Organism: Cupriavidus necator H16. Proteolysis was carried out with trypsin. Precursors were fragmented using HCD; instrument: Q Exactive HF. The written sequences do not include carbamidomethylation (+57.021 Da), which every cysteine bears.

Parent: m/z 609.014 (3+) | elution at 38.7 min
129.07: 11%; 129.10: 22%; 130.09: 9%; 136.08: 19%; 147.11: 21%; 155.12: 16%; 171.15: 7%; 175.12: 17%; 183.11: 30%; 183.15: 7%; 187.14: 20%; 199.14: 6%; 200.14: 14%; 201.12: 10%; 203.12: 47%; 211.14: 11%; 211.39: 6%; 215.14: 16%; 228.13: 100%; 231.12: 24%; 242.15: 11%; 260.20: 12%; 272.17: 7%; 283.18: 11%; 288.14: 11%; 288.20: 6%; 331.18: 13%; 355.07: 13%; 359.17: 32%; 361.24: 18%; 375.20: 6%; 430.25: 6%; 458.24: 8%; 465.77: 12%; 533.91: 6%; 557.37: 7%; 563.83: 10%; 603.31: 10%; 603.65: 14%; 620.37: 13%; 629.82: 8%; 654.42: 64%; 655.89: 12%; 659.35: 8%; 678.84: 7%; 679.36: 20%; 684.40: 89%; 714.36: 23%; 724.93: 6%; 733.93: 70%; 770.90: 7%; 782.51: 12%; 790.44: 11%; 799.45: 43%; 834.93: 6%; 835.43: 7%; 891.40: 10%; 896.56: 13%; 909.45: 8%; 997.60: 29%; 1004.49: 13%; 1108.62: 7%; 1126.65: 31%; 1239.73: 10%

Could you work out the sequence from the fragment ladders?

Converting the precursor at m/z 609.014 (3+) to neutral mass gives 1824.020 Da.

y-ion ladder, read starting at the C-terminus, from H2O plus a proton (19.018):
y1 147.11: +128.09 = K
y2 260.20: +113.09 = L/I
y3 361.24: +101.04 = T
y5 557.37: +196.13 = a gap that may be P + V (this step gives no order)
y6 654.42: +97.05 = P
y7 782.51: +128.09 = K
y8 896.56: +114.05 = N
y9 997.60: +101.04 = T
y10 1126.65: +129.05 = E
y11 1239.73: +113.08 = L/I
Step from the last y ion to MH+: 585.30 = a gap, left open

Start at 1.007 (a proton) and follow the b series from the N-terminus:
b(n) 129.07: +128.06 = a gap that may be Q, or A + G (this step gives no order)
b(n) 228.13: +99.06 = V
b(n) 359.17: +131.04 = M
b(n) 458.24: +99.07 = V

From b 458.24, y 1239.73 and the neutral mass: 128.06 = a gap that may be Q, or A + G (this step gives no order)

That gives [128.06 Da]VMV[128.06 Da]LETNKP[196.13 Da]TLK; these steps do not settle the rest. Each L may be isoleucine.

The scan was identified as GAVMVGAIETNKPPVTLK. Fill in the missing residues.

Gap 128.06 -> GA (128.059)
Gap 128.06 -> GA (128.059)
Gap 196.13 -> PV (196.121)
Whole peptide: calculated 1824.018 Da, measured 1824.020.

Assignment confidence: 0.99
Peaks accounted for: y1+ = 147.11, y2+ = 260.20, y3+ = 361.24, y5+ = 557.37, y6+ = 654.42, y7+ = 782.51, y8+ = 896.56, y9+ = 997.60, y10+ = 1126.65, y10++ = 563.83, y11+ = 1239.73, y11++ = 620.37, y12++ = 655.89, y13++ = 684.40, y14++ = 733.93, y15++ = 799.45, b2+ = 129.07, b3+ = 228.13, b4+ = 359.17, b5+ = 458.24, y1-H2O+ = 129.10, y1-NH3+ = 130.09, y14-H2O++ = 724.93, y15-H2O++ = 790.44, a3+ = 200.14, a4+ = 331.18, a5+ = 430.25, int(VT-H2O) = 183.11, int(TL-CO) = 187.14, int(VT) = 201.12, int(VM-CO) = 203.12, int(TL) = 215.14, int(VM) = 231.12, int(GAI) = 242.15, int(MVG) = 288.14